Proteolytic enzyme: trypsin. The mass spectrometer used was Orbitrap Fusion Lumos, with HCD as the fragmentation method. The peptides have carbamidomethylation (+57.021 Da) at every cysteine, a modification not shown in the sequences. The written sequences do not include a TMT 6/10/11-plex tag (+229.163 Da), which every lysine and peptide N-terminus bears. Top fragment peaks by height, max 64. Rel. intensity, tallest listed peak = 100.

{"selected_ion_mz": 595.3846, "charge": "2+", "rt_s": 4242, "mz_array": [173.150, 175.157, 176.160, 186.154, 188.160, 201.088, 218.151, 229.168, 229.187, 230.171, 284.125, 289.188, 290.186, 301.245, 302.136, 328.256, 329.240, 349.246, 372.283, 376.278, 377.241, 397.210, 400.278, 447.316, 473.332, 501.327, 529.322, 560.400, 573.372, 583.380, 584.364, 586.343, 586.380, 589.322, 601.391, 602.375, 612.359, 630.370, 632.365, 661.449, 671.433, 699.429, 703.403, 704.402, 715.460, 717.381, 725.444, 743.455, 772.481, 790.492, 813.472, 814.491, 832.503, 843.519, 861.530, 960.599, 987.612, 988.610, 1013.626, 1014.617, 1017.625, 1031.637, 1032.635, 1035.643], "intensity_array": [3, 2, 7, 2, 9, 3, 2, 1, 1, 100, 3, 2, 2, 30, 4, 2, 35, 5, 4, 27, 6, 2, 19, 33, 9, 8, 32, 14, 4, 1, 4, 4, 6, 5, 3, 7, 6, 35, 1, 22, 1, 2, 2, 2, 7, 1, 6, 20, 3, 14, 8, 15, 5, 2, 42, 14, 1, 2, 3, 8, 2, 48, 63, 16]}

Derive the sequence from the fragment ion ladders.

Since the precursor at m/z 595.3846 has charge 2+, its neutral mass is 1188.755 Da.

From the C-terminus, the y series, with water plus one proton (19.018) as its origin:
y1 376.278: +357.260 = K(+229.16)
y2 447.316: +71.038 = A
y3 560.400: +113.084 = L/I
y4 661.449: +101.049 = T
y5 790.492: +129.043 = E
y6 861.530: +71.038 = A
Final y -> MH+: 328.23 = V with the terminal +229.16

b ions in order from the N-terminus, measured from a proton (1.007):
b1 329.240: +328.233 = V with the terminal +229.16
b2 400.278: +71.038 = A
b3 529.322: +129.044 = E
b4 630.370: +101.048 = T
b5 743.455: +113.085 = L/I
b6 814.491: +71.036 = A
Last b ion to MH+ minus water: 357.26 = K(+229.16)

The peptide in the match is VAETIAK, at 1188.748 Da by calculation. The masses do not tell L from I, so that choice is not read from the ladders.

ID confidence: 0.99
Peak identities: 376.278: y1, 447.316: y2, 560.400: y3, 661.449: y4, 790.492: y5, 861.530: y6, 329.240: b1, 400.278: b2, 529.322: b3, 630.370: b4, 743.455: b5, 814.491: b6, 772.481: y5-H2O, 843.519: y6-H2O, 612.359: b4-H2O, 725.444: b5-H2O, 301.245: a1, 372.283: a2, 501.327: a3, 602.375: a4, 715.460: a5, 586.380: precursor-H2O++, 201.088: internal-AE, 284.125: internal-AET-H2O, 302.136: internal-AET, 230.171: tag ion